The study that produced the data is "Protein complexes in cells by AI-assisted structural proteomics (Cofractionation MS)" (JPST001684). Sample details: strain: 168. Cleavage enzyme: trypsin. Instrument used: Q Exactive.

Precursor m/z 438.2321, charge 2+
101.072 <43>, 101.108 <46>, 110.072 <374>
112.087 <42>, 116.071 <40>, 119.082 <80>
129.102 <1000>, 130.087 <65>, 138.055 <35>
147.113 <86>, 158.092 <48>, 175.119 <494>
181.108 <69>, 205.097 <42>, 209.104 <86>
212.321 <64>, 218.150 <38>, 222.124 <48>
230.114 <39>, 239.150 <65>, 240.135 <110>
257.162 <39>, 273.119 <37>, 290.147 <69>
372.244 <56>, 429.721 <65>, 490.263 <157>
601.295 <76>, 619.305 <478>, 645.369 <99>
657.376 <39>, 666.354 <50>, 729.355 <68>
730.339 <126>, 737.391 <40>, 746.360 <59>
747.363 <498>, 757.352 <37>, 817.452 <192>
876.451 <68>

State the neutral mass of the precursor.
Take the m/z, subtract 1.00728, multiply what remains by 2, and you get 874.450 Da.

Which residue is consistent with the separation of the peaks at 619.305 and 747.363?
The spacing of 128.058 matches glutamine (Q), whose residue mass is 128.059.

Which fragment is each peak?
175.119 y_1 +R
290.147 y_2 +D
490.263 y_4 +TV
619.305 y_5 +E
747.363 y_6 +Q
257.162 b_2 +KQ
158.092 y_1-NH3
273.119 y_2-NH3
601.295 y_5-H2O
729.355 y_6-H2O
730.339 y_6-NH3
239.150 b_2-H2O
240.135 b_2-NH3
101.108 a_1
429.721 prec-NH3^2
101.072 imm(Q)
112.087 imm(R-NH3)

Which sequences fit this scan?
* KQETVDR (99%)

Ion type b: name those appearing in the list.
b2.

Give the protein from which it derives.
Uncharacterized oxidoreductase YvrD (yvrD, O34782), residues 40 to 46.